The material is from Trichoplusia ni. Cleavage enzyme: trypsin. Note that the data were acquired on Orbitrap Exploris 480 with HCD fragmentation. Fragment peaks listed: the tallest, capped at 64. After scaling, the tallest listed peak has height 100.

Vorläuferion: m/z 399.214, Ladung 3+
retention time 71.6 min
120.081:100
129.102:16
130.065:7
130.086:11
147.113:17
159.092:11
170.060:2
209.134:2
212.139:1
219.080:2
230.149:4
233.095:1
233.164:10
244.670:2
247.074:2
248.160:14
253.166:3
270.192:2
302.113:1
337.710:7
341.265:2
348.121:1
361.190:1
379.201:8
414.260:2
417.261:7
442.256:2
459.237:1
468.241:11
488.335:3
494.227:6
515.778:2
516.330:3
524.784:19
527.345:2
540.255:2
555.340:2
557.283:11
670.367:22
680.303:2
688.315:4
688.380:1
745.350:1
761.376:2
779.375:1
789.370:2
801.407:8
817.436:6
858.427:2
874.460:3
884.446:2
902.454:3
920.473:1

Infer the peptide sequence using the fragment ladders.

Converting the precursor at m/z 399.214 (3+) to neutral mass gives 1194.620 Da.

y ladder, starting at 19.018 for water plus a proton, read from the C-terminus:
y1 147.113: +128.095 = K
y2 248.160: +101.047 = T
y3 379.201: +131.041 = M
y4 494.227: +115.026 = D
y5 680.303: +186.076 = W
y6 779.375: +99.072 = V
Step from the final y ion to the whole peptide (MH+): 416.25 = an unread stretch

b series, read from the N-terminus, starting from a proton (1.007):
b? 417.261: +416.254 = an unread stretch
b? 516.330: +99.069 = V
b? 817.436: +301.106 = tentatively D + W, order unknown
Interval from the last b ion to the full peptide (MH+ less H2O): 360.18 = an unread stretch

That gives {416.254}VWDMTK; these steps do not settle the rest.

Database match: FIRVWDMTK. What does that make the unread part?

FIR weighs 416.254, for the gap of 416.254.
Peptide mass: 1194.622 Da (calculated).

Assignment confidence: 0.99
Peak assignments:
| m/z | ion |
|---|---|
| 120.081 | Imm-F |
| 524.784 | y8++ |
| 147.113 | y1+ |
| 129.102 | y1-H2O+ |
| 248.160 | y2+ |
| 130.086 | y1-NH3+ |
| 468.241 | y7++ |
| 159.092 | Imm-W |
| 557.283 | int(RVWD) |
| 233.164 | a2+ |
| 379.201 | y3+ |
| 417.261 | b3+ |
| 494.227 | y4+ |
| 817.436 | b6+ |
| 230.149 | y2-H2O+ |
| 516.330 | b4+ |
| 488.335 | a4+ |
| 219.080 | int(DM-CO) |
| 555.340 | int(IRVW) |
| 442.256 | int(RVW) |
| 515.778 | y8-H2O++ |
| 680.303 | y5+ |
| 270.192 | int(IR) |
| 209.134 | b3++ |
| 247.074 | int(DM) |
| 779.375 | y6+ |
| 361.190 | y3-H2O+ |
| 302.113 | int(WD) |
| 348.121 | int(DMT) |
| 459.237 | y7-H2O++ |
| 233.095 | int(MT) |